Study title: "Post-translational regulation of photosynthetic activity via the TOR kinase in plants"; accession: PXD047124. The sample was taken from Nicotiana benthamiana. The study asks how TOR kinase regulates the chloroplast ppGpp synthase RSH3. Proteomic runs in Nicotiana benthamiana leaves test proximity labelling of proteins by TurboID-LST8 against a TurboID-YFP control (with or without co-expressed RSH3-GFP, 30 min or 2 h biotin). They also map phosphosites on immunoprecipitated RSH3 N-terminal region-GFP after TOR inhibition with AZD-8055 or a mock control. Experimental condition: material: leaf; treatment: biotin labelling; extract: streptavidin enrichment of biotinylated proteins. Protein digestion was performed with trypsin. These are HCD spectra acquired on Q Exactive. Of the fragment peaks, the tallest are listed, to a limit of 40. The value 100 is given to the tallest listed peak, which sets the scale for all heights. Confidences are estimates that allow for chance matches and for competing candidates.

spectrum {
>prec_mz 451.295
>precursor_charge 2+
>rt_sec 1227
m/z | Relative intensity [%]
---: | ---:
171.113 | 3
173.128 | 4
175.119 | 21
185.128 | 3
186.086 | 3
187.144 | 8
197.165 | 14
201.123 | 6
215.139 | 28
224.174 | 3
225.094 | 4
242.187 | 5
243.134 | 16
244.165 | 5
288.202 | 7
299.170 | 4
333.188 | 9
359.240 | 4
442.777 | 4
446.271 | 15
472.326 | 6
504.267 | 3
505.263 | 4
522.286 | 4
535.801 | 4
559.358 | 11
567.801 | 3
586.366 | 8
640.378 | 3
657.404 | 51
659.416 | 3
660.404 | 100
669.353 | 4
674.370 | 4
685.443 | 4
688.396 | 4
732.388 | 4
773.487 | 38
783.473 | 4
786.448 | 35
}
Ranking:
1. KITILGTR - confident, 99%
Mods: none; Elemental formula: C40H76N12O11; Calculated mass: 900.5757 Da; Intensity explained: 53%; Bond coverage: 6 of 7; Order taken from the database: G6-T7
Peak labels: 171.113 int(LG), 175.119 y1, 187.144 int(IT-CO), 215.139 int(IT), 224.174 b2-H2O, 242.187 b2, 333.188 y3, 442.777 prec-NH3++, 446.271 y4, 559.358 y5, 660.404 y6, 773.487 y7